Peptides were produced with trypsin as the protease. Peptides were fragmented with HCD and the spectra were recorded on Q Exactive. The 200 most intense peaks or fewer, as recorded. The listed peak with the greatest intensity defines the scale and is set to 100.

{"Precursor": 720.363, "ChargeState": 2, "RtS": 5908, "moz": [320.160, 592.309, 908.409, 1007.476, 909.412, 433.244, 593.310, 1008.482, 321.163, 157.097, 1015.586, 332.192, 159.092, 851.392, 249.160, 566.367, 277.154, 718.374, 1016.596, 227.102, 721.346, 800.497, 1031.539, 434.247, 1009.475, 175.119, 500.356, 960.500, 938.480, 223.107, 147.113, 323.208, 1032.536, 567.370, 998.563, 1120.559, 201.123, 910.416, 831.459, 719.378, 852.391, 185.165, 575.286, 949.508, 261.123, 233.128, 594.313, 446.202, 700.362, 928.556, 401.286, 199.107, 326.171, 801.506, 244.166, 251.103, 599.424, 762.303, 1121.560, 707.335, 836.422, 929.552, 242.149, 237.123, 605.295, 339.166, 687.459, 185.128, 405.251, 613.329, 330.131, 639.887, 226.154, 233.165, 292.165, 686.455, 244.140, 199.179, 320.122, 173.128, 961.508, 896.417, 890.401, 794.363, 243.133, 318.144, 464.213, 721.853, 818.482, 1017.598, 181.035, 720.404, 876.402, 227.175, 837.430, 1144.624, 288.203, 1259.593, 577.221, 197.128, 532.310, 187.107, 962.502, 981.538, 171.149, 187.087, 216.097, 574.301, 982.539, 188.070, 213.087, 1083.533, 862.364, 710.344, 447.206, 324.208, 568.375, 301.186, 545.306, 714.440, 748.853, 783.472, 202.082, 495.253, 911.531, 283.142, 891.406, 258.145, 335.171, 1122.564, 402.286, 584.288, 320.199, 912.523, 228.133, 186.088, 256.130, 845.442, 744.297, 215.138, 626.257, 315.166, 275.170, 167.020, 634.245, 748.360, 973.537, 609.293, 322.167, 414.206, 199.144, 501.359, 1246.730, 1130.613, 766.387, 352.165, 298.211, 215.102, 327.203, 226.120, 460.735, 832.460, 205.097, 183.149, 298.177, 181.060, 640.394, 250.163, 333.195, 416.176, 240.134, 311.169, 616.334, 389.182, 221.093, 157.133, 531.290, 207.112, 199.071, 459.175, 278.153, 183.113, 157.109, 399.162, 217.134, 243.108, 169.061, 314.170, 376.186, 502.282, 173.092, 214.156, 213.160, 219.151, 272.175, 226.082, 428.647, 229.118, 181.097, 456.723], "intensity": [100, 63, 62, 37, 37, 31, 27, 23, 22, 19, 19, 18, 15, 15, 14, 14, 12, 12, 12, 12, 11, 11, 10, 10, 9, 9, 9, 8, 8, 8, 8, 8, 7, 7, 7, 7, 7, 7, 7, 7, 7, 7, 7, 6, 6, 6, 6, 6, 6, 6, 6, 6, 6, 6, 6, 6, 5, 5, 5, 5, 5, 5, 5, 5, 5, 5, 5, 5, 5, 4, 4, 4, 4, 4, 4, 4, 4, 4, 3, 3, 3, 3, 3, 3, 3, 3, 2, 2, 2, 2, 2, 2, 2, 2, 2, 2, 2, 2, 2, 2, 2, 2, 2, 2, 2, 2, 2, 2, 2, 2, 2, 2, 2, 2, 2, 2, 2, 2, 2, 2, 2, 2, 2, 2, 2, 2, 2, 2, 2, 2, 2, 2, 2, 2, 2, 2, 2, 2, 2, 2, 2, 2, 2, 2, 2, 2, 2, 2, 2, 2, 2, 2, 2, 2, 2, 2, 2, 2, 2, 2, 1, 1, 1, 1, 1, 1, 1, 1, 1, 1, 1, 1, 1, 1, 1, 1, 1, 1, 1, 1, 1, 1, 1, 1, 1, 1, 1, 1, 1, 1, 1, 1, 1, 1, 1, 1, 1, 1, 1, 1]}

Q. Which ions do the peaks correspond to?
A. b2 (320.160) | y5 (592.309) | y9 (908.409) | y10 (1007.476) | y9 M+1 (909.412) | b3 (433.244) | y5 M+1 (593.310) | y10 M+1 (1008.482) | b2 M+1 (321.163) | b1 (157.097) | y3 (332.192) | y8 (851.392) | internal YI-CO (249.160) | internal YI (277.154) | b3 M+1 (434.247) | y1 (147.113) | y11 (1120.559) | y9 M+2 (910.416) | y8 M+1 (852.391) | internal IV-CO (185.165) | y5-NH3 (575.286) | internal PY (261.123) | internal PY-CO (233.128) | y5 M+2 (594.313) | internal PYGQ (446.202) | y11 M+1 (1121.560) | y6 (707.335) | a3 (405.251) | a2 (292.165) | y9-H2O (890.401) | y7 (794.363) | internal PYG (318.144) | b4 (532.310) | internal DP (213.087) | internal PYGQ M+1 (447.206) | internal GGS (202.082) | y4 (495.253) | y9-H2O M+1 (891.406) | y2-NH3 (258.145) | y11 M+2 (1122.564) | internal GQ (186.088) | y3-NH3 (315.166) | y2 (275.170) | b2 M+2 (322.167) | internal IVGG (327.203) | internal YI-CO M+1 (250.163) | y3 M+1 (333.195) | internal YG (221.093) | internal IV (213.160)

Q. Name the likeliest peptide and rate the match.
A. (carb)-LYIVGGSDPYGQK [fairly high]